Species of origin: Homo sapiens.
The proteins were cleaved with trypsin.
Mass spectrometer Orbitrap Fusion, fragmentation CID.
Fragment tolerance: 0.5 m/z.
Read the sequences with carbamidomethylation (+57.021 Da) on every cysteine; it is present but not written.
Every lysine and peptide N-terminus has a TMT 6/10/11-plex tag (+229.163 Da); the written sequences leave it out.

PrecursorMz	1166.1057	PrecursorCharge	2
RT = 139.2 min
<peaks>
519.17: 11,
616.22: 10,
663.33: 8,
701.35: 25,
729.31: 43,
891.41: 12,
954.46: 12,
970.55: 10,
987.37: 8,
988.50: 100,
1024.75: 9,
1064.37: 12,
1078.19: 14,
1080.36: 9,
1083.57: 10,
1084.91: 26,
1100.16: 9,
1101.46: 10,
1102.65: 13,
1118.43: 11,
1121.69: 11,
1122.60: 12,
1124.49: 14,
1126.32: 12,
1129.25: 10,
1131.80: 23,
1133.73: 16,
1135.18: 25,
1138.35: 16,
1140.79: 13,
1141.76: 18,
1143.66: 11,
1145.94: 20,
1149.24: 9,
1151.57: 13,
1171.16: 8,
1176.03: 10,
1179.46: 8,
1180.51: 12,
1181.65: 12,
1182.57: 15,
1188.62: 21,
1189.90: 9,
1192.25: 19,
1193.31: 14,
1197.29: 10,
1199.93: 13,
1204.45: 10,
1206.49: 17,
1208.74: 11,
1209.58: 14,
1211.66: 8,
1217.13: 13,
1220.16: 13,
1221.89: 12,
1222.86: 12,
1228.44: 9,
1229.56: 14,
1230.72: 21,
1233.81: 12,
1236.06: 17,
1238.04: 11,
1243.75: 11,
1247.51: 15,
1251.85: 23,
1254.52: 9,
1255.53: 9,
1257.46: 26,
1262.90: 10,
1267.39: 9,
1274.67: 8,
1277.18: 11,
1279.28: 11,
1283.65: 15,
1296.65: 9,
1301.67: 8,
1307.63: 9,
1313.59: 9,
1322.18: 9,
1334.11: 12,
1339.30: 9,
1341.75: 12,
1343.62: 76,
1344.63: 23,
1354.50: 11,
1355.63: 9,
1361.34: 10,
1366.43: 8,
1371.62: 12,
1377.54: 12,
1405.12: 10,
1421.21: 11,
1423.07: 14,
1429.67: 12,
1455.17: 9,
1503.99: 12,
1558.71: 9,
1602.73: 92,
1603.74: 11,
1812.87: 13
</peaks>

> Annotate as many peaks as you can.
y3 +TWK	663.33
y5 +PM	891.41
y6 +P	988.50
y7 +N	1102.65
y9 +AG	1230.72
y10 +F	1377.54
y12 +PQ	1602.73
y14 +PI	1812.87
b2 +EC	519.17
b3 +P	616.22
b4 +I	729.31
b6 +PQ	954.46
b7 +F	1101.46
b9 +AG	1229.56
b10 +N	1343.62
b7-H2O	1083.57
b9-H2O	1211.66
a4	701.35
b10 13C	1344.63
y12 13C	1603.74

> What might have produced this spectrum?
ECPIPQFAGNPPMTWK
Match confidence: almost certain, 99%

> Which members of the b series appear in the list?
b2, b3, b4, b6, b7, b9 and b10.

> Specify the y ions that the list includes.
y3, y5, y6, y7, y9, y10, y12 and y14.

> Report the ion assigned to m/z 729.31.
m/z 729.31 corresponds to b4, i.e. the first 4 residues (ECPI), charge 1+.

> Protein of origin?
NADPH oxidase 2 (CYBB, P04839), residues 256 to 271.